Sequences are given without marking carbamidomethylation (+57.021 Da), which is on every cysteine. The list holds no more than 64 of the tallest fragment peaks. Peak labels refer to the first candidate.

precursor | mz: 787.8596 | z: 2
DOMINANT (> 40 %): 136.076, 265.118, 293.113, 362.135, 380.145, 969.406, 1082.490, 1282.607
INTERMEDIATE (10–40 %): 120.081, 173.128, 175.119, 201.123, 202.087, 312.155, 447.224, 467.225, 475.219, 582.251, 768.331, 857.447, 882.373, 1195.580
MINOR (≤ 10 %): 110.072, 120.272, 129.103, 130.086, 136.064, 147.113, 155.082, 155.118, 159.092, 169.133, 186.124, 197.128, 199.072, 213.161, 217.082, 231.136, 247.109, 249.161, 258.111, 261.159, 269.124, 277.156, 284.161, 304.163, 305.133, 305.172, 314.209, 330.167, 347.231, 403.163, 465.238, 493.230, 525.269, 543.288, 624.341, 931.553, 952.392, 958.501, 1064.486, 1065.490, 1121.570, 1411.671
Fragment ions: 175.119: y1; 304.163: y2; 467.225: y3; 582.251: y4; 768.331: y5; 882.373: y6; 969.406: y7; 1082.490: y8; 1195.580: y9; 1282.607: y10; 293.113: b2; 380.145: b3; 493.230: b4; 1064.486: y8-H2O; 362.135: b3-H2O; 475.219: b4-H2O; 265.118: a2; 465.238: a4; 173.128: internal-SI-CO; 199.072: internal-ES-H2O; 201.123: internal-SI; 217.082: internal-ES; 312.155: internal-ESI-H2O; 314.209: internal-SIL; 330.167: internal-ESI; 136.076: immonium Y; 159.092: immonium W
Top candidate: YESILSNWDYER
How sure: 0.99
Mods: none; Calculated monoisotopic mass: 1573.7049 Da; Precursor mass error: -0.2 ppm; Share of listed intensity explained: 81%; Observed mass: 1573.705 Da

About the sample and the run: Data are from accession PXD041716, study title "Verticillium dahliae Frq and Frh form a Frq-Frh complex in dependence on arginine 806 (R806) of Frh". Derived from Verticillium dahliae JR2. Mycelia grown 2 days in simulated xylem medium in light; GFP-trap pull-down; chloroform-methanol extraction; trypsin digestion with RapiGest; StageTip cleanup; LC-MS/MS on Q Exactive HF (HCD); MaxQuant/Perseus label-free analysis. Sample conditions: strain: JR2; material: mycelium; medium: simulated xylem medium (liquid); time: 2 days. The proteins had been digested by trypsin. Tandem mass spectra were obtained on Q Exactive HF by means of HCD fragmentation.